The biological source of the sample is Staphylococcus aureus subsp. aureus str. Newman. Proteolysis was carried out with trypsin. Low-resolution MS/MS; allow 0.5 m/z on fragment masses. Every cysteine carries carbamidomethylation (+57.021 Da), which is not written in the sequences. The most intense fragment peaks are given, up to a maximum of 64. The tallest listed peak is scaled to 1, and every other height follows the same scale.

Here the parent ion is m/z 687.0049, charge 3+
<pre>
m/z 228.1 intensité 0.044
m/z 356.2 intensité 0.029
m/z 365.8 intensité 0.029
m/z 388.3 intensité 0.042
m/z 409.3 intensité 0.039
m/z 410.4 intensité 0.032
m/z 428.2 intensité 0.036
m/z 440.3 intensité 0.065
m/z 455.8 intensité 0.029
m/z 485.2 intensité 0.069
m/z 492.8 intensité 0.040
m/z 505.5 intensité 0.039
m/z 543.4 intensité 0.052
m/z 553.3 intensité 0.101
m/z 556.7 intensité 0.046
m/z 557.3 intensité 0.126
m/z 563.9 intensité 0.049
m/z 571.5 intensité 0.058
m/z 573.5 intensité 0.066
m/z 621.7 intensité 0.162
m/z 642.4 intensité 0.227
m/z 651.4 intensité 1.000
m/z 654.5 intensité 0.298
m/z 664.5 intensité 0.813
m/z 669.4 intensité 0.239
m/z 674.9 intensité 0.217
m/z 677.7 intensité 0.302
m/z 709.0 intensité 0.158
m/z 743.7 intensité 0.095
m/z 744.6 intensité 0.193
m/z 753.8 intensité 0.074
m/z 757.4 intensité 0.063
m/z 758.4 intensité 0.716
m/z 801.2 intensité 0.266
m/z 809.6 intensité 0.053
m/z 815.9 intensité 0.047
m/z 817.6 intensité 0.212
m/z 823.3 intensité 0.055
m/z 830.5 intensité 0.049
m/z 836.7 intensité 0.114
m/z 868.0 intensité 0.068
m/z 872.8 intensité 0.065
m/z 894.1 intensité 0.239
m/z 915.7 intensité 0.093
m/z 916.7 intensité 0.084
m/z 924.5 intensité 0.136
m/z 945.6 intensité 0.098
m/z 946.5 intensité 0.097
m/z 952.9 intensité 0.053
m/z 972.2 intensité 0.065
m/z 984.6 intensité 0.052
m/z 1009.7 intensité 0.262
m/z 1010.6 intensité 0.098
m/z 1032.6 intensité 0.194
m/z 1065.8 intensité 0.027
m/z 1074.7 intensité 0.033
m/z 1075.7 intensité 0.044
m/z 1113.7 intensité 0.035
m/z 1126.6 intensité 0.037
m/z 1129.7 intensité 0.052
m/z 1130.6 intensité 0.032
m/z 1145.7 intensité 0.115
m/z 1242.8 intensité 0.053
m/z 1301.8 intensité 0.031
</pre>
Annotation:
440.3	y4
553.3	y5
654.5	y6
817.6	y7
409.3	y7(2+)
1075.7	y9
1301.8	y11
651.4	y11(2+)
758.4	b6
428.2	b7(2+)
984.6	b8
492.8	b8(2+)
557.3	b9(2+)
621.7	b10(2+)
753.8	b12(2+)
868.0	b14(2+)
924.5	b15(2+)
952.9	b16(2+)
915.7	b15-H2O(2+)
642.4	y11-H2O(2+) or b5-NH3
Top hit: SFR(+10.01)EEVPEEEYTIDIGK(+8.01)
Confidence: confident
Modifications: a heavy SILAC label on R3 and a heavy SILAC label on K17; Elemental formula: C78[13C]12H137N15[15N]6O33; Calculated monoisotopic mass: 2057.9912 Da; Precursor error: +0.8 ppm; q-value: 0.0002; Observed mass: 2057.993 Da